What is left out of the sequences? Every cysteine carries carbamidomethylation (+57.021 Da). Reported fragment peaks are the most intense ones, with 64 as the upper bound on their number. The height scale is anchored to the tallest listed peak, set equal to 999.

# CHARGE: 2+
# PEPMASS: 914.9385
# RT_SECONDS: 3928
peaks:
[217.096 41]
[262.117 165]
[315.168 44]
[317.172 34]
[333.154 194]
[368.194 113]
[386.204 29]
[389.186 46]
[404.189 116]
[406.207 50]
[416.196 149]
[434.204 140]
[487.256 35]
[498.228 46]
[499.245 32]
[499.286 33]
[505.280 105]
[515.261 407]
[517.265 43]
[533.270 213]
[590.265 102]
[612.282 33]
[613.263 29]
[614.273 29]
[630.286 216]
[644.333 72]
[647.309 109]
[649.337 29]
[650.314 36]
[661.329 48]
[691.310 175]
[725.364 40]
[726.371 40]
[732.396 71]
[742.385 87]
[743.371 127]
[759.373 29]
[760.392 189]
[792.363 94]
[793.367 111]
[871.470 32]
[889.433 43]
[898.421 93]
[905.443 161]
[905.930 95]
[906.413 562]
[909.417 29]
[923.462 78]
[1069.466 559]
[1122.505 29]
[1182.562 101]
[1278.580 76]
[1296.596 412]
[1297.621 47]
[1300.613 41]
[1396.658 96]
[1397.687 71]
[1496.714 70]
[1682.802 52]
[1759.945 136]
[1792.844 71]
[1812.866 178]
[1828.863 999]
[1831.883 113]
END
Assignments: 404.189 y3+, 590.265 y4+, 691.310 y5+, 792.363 y6+, 906.413 y7+, 1069.466 y8+, 1182.562 y9+, 1296.596 y10+, 1496.714 y12+, 262.117 b2+, 333.154 b3+, 434.204 b4+, 533.270 b5+, 647.309 b6+, 760.392 b7+, 923.462 b8+, 1278.580 y10-H2O+, 416.196 b4-H2O+, 515.261 b5-H2O+, 630.286 b6-NH3+, 742.385 b7-H2O+, 743.371 b7-NH3+, 905.443 b8-H2O+, 406.207 a4+, 905.930 p-H2O++, 1828.863 p+, 315.168 internal TVN, 386.204 internal NATV
Peptide candidates:
1. FNATVNLYNTTWNDR (confident)
Theoretical neutral mass: 1827.8540 Da | Mass error: +4.6 ppm | Bonds covered: 11 of 14 | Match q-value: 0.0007 | Termini: one end was not made by the enzyme | Residues whose order the peaks leave open: F1-N2, N13-R15

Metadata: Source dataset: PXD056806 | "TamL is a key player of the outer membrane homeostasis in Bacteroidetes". Source species: Flavobacterium johnsoniae. Recorded for this sample: medium: CYE medium. Protein digestion was performed with trypsin. What were the spectra measured on? timsTOF Pro.